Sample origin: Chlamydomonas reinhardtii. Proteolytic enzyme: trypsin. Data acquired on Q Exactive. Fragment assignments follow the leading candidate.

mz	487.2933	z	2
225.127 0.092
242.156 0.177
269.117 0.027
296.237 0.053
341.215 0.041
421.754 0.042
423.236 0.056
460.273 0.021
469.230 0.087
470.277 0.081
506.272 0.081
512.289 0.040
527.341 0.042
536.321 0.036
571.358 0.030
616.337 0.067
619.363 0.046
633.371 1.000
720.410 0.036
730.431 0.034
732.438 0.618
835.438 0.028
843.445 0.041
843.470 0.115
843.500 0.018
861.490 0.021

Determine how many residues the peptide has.
It has 8 residues.

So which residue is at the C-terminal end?
The residue is arginine (R).

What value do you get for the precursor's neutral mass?
Computed: 972.572 Da. Method: (m/z − 1.00728) × 2.

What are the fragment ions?
423.236 → y3 +TFR
536.321 → y4 +I
633.371 → y5 +P
732.438 → y6 +V
341.215 → b3 +LQV
616.337 → y5-17
843.470 → y7-17
421.754 → y7-18(2+)
225.127 → b2-17

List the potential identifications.
LQVPITFR - 0.98

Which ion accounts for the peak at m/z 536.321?
The m/z 536.321 peak is y4, meaning the last 4 residues (ITFR), charge 1+.

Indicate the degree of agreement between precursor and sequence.
The theoretical m/z is 487.2951, which gives an error of -3.7 ppm.